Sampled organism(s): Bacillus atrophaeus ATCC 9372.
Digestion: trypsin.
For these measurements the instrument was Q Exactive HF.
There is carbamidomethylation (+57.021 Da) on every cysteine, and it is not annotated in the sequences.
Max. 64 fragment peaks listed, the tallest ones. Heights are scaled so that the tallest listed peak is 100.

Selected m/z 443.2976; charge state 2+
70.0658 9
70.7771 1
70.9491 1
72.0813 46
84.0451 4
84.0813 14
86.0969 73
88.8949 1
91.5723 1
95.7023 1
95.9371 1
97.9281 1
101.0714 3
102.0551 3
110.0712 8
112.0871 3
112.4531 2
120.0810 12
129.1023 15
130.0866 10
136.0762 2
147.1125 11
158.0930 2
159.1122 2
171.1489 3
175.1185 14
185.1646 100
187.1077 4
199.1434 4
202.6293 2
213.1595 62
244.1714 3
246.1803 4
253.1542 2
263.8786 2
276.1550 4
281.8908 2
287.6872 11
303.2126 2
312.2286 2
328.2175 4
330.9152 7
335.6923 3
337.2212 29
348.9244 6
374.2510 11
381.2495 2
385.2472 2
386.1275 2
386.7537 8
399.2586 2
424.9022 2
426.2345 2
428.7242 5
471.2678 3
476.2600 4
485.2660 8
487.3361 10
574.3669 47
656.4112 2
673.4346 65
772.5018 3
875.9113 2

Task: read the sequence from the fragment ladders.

For precursor m/z 443.2976 and charge 2+: neutral mass 884.581 Da.

y series, read from the C-terminus, starting from water plus a proton (19.018):
y1 175.1185: +156.1007 = R
y2 303.2126: +128.0941 = K
y3 374.2510: +71.0384 = A
y4 487.3361: +113.0851 = L/I
y5 574.3669: +87.0308 = S
y6 673.4346: +99.0677 = V
y7 772.5018: +99.0672 = V
MH+ exceeds the last y ion by 113.09, corresponding to L/I

b ladder (N-terminus first), start = proton (1.007):
b2 213.1595: +212.1522 = a gap, perhaps L/I + V
b3 312.2286: +99.0691 = V
b4 399.2586: +87.0300 = S

The assignment is LVVSIAKR, and calculation gives its mass as 884.581 Da. Caveat: nothing in these steps tells L from I.

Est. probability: 0.99
Fragment annotation: 72.0813 = immonium V, 84.0813 = immonium K-NH3, 86.0969 = immonium L/I, 112.0871 = immonium R-NH3, 158.0930 = y1-NH3, 159.1122 = int VS-CO, 171.1489 = int VV-CO, 175.1185 = y1, 185.1646 = a2, 187.1077 = int VS, 199.1434 = int VV, 213.1595 = b2, 244.1714 = y4++, 287.6872 = y5++, 303.2126 = y2, 312.2286 = b3, 328.2175 = y6-H2O++, 337.2212 = y6++, 374.2510 = y3, 381.2495 = b4-H2O, 386.7537 = y7++, 399.2586 = b4, 487.3361 = y4, 574.3669 = y5, 656.4112 = y6-NH3, 673.4346 = y6, 772.5018 = y7